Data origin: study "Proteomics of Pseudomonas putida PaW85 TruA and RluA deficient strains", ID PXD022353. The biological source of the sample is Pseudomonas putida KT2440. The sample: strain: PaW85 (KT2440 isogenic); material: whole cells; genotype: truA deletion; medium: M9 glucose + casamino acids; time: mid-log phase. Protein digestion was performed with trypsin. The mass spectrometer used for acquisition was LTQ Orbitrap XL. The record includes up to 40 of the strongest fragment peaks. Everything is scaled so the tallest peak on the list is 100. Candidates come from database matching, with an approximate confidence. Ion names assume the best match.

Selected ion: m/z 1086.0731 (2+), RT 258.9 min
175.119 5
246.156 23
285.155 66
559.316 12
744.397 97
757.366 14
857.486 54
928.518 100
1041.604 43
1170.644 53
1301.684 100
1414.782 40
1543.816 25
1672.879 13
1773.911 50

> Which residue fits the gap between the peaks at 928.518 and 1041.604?
They sit 113.086 apart, and that matches leucine or isoleucine (L/I) (residue mass 113.084).

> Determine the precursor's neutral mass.
The m/z less the proton mass (1.00728), all multiplied by 2, is 2170.132 Da.

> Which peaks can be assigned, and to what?
y1 +R (175.119); y2 +A (246.156); y5 +ALE (559.316); y7 +GQ (744.397); y8 +L (857.486); y9 +A (928.518); y10 +I (1041.604); y11 +E (1170.644); y12 +M (1301.684); y13 +I (1414.782); y14 +E (1543.816); y15 +E (1672.879); y16 +T (1773.911); b3 +ING (285.155); b7 (757.366)

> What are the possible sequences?
INGITEEIMEIALGQALEAR
Posterior probability: 99%